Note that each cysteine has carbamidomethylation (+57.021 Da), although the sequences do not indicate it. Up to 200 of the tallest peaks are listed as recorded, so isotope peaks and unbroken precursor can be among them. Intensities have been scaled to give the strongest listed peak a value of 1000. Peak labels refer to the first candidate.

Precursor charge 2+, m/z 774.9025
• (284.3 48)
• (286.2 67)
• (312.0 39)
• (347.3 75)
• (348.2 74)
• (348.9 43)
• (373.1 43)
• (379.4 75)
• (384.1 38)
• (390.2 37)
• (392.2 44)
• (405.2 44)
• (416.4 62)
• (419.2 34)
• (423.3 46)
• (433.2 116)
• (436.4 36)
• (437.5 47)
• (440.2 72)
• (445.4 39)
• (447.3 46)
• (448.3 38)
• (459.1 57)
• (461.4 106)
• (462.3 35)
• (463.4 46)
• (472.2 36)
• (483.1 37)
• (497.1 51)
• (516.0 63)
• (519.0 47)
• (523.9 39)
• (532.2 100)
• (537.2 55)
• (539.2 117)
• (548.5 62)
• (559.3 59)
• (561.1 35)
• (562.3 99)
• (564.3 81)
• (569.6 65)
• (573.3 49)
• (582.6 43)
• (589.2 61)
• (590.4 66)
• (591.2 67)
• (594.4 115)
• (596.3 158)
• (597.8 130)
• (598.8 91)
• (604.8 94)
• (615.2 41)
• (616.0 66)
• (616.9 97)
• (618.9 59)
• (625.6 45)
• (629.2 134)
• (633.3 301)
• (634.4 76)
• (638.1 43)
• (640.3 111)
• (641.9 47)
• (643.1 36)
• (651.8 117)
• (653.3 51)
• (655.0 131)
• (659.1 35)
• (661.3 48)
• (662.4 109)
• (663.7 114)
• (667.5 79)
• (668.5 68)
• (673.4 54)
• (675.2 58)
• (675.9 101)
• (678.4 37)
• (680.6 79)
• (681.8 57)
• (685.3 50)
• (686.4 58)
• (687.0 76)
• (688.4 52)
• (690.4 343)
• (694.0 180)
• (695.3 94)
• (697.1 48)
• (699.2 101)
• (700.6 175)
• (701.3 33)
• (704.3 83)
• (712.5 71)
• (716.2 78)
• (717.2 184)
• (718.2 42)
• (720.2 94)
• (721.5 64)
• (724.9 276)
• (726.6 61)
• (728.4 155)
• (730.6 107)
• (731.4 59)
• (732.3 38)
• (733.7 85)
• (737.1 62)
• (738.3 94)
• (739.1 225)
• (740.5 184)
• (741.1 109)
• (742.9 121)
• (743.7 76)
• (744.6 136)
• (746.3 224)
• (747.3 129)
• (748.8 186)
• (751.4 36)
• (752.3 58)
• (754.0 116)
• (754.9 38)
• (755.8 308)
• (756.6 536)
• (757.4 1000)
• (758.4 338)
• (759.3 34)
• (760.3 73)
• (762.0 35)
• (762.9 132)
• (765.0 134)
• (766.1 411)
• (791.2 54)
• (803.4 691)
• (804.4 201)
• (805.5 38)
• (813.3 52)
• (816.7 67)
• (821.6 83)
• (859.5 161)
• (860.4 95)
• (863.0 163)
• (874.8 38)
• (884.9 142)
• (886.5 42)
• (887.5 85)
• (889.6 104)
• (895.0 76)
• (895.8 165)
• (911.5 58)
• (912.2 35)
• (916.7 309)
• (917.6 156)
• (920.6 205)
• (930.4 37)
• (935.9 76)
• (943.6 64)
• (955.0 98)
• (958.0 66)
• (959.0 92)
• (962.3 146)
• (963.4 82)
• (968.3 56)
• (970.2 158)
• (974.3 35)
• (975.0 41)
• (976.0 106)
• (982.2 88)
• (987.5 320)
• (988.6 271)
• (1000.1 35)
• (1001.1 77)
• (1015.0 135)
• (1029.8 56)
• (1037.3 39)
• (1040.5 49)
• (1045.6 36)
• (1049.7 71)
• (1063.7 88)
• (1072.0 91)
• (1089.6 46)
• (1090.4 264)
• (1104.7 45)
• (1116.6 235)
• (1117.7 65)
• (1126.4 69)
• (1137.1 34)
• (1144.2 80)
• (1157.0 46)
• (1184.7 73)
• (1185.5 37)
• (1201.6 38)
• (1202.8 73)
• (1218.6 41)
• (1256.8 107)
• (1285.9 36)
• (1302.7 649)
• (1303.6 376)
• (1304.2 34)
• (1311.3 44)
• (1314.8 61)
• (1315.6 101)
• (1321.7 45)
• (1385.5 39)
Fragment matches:
y3 +LSK: 347.3
y6 +DDL: 690.4
y7 +I: 803.4
y8 +I: 916.7
y9 +A: 987.5
y10 +E: 1116.6
y11 +W: 1302.7
y11++: 651.8
b3 +M(+15.99)VW: 433.2
b4 +E: 562.3
b5 +A: 633.3
b6 +I: 746.3
b7 +I: 859.5
b9 +DD: 1089.6
b11 +LL: 1315.6
b5-H2O: 615.2
b6-H2O: 728.4
b10-H2O: 1184.7
a3: 405.2
precursor-H2O++: 766.1
b5 isotope: 634.4
b6 isotope: 747.3
y7 isotope: 804.4
b7 isotope: 860.4
y8 isotope: 917.6
y10 isotope: 1117.7
b10-H2O isotope: 1185.5
y11 isotope: 1303.6
Possible identities:
- M(+15.99)VWEAIIDDLLSK (prob. 0.99)
Mass error: -0.1 ppm
Cleavages seen: 9 of 12
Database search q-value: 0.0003
Source protein: Pectin acetylesterase (KP509_06G056400, A0A8T2UGA3)
Taxon: Ceratopteris richardii
Measured neutral mass: 1547.790 Da

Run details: The analysed material came from Ceratopteris richardii. Recorded for this sample: run type: fraction series; material: frond extract; extract: native extract, size exclusion chromatography. Proteolysis was carried out with trypsin. The mass spectrometer was Orbitrap Fusion. Low-resolution MS/MS; allow 0.5 m/z on fragment masses.